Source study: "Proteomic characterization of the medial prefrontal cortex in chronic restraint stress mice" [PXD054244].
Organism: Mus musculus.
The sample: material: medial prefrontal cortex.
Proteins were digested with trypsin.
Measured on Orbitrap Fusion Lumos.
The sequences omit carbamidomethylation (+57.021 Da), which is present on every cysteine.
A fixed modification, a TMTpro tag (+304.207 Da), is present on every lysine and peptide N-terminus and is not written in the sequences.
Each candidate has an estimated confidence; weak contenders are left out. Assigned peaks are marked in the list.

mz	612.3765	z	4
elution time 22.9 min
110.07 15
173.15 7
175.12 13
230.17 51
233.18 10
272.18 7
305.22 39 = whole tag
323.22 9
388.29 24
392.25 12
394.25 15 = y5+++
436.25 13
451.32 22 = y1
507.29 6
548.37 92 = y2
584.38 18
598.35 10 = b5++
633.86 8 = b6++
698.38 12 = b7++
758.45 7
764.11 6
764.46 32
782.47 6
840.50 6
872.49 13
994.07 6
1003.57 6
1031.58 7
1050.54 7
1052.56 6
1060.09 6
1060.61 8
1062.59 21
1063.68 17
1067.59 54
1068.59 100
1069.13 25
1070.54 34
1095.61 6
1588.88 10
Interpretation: KAEEEAEAKPK
Certainty: almost certain, 99%
Chemical formula: C84[13C]28H188N18[15N]8O32
Calculated monoisotopic mass: 2445.4585 Da
Explained intensity: 26%
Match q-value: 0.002
From protein: Probable ATP-dependent RNA helicase DDX23 (Ddx23, D3Z0M9)
Protein's organism: Mus musculus
Order not fixed by the main ion series: K1-E5, A8-K9